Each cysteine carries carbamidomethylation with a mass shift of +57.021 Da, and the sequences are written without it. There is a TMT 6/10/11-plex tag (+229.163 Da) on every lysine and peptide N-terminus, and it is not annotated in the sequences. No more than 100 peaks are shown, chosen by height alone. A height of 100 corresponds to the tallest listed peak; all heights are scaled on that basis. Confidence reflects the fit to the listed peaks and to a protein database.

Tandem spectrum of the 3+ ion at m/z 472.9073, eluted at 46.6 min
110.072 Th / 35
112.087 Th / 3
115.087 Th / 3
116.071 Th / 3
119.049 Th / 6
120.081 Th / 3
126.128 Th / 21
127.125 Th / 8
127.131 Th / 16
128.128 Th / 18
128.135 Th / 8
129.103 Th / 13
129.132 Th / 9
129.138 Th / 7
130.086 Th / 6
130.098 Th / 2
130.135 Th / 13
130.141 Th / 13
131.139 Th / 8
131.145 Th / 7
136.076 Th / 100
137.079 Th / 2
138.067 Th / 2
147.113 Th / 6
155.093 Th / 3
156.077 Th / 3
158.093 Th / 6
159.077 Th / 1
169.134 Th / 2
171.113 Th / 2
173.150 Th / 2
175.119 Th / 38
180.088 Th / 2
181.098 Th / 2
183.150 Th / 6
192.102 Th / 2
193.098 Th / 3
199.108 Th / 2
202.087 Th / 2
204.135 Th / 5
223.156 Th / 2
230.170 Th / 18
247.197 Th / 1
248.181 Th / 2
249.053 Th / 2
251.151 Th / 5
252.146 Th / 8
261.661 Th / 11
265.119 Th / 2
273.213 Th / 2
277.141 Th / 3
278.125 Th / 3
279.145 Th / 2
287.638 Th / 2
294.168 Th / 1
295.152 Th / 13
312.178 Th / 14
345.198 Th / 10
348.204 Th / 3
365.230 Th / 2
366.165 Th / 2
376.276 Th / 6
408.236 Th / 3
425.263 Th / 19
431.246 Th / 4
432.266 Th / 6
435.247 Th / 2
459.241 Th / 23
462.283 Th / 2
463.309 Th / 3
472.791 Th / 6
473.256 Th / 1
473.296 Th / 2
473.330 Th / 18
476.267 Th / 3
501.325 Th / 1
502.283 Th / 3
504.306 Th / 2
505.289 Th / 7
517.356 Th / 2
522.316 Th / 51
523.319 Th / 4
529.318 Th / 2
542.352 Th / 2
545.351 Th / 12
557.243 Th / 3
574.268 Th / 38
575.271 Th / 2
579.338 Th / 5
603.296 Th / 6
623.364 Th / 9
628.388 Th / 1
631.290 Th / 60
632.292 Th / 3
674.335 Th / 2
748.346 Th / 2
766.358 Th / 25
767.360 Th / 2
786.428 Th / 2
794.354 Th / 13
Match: DNDGYTPLHR - very strong, 99%
Formula: C58[13C]4H94N17[15N]O20 | Theoretical neutral mass: 1415.6996 Da | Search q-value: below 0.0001 | From protein: Ankyrin repeat domain-containing protein 49 (Ankrd49, Q9V3Y0) | Position in protein: 79-88 | Protein's organism: Drosophila melanogaster | Neutral mass: 1415.700 Da
Interpreted peaks: 136.08 -> immonium Y; 631.29 -> b4; 522.32 -> y4; 574.27 -> b3; 175.12 -> y1; 110.07 -> immonium H; 766.36 -> a5; 459.24 -> b2; 126.13 -> reporter ion; 425.26 -> y3; 128.13 -> reporter ion; 230.17 -> intact tag; 127.13 -> reporter ion; 312.18 -> y2; 295.15 -> y2-NH3; 794.35 -> b5; 130.14 -> reporter ion; 130.14 -> reporter ion; 261.66 -> y4++; 345.20 -> b1; 129.13 -> reporter ion; 623.36 -> y5; 131.14 -> reporter ion; 128.14 -> reporter ion; 127.13 -> reporter ion; 131.15 -> reporter ion; 129.14 -> reporter ion; 505.29 -> y4-NH3; 158.09 -> y1-NH3; 603.30 -> a4; 251.15 -> internal-LH; 431.25 -> a2; 523.32 -> y4 13C; 408.24 -> y3-NH3; 348.20 -> internal-PLH; 632.29 -> b4 13C; 112.09 -> immonium R-NH3; 557.24 -> b3-NH3; 137.08 -> immonium Y 13C; 767.36 -> a5 13C; 265.12 -> internal-YT; 171.11 -> internal-TP-CO; 199.11 -> internal-TP; 181.10 -> internal-TP-H2O; 504.31 -> y4-H2O; 575.27 -> b3 13C; 223.16 -> internal-LH-CO; 786.43 -> y6; 294.17 -> y2-H2O

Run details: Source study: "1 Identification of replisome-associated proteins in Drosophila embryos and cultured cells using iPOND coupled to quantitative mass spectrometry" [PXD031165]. The sample under study is from Drosophila melanogaster. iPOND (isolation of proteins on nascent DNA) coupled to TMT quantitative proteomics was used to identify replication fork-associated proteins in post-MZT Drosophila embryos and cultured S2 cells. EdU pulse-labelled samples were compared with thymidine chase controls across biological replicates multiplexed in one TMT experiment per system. Sample conditions: extract: iPOND streptavidin pull-down of EdU-labelled nascent chromatin; multiplexed conditions: EdU pulse and thymidine chase replicates. The digestion used trypsin. The fragments were produced by HCD.